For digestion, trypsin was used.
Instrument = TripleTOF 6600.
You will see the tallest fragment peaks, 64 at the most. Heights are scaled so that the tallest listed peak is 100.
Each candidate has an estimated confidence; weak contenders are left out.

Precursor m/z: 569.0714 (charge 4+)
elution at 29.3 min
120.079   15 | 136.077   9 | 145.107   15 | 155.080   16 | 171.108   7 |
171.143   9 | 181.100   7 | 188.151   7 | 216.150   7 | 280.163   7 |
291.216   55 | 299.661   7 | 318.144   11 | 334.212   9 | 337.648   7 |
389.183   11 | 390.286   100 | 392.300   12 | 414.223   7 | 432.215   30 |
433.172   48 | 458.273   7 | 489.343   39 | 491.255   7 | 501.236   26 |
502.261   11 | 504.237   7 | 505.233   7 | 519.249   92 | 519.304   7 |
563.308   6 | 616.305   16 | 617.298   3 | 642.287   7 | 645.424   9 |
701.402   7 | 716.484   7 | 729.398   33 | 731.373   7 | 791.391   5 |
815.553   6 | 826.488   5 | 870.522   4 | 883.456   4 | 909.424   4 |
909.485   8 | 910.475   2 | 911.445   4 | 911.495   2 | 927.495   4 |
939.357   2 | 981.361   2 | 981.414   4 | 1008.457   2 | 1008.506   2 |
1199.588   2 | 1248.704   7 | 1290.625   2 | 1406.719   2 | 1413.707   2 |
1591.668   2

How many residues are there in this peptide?
It has 20 residues.

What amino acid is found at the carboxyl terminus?
K (lysine).

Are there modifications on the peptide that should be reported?
Yes. To be listed: an iTRAQ 4-plex tag on the N-terminus and an iTRAQ 4-plex tag on K20.

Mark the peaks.
390.286 = y2, 519.249 = b4, 291.216 = y1, 433.172 = internal-PGYD, 489.343 = y3, 729.398 = b6, 432.215 = b3, 501.236 = b4-H2O, 616.305 = b5, 155.080 = internal-PG, 145.107 = cleaved tag, 318.144 = internal-PGY, 645.424 = y5, 136.077 = Y immonium, 909.485 = b8-H2O, 716.484 = y6, 188.151 = a1, 216.150 = b1, 414.223 = b3-H2O, 491.255 = a4, 701.402 = a6, 815.553 = y7, 927.495 = b8, 617.298 = b5 M+1, 910.475 = b8-H2O M+1

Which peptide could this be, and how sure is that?
[iTRAQ4plex]-ATDSPLPTVPGYDVAGVVVK[iTRAQ4plex] (99%)

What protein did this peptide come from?
Alcohol dehydrogenase superfamily, zinc-type (COLO4_24170, A0A1R3ICF9), residues 131 to 150.

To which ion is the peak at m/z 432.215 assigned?
The peak at m/z 432.215 is assigned to b3, which represents the first 3 residues (ATD), charge 1+.

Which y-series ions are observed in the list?
y1, y2, y3, y5, y6 and y7.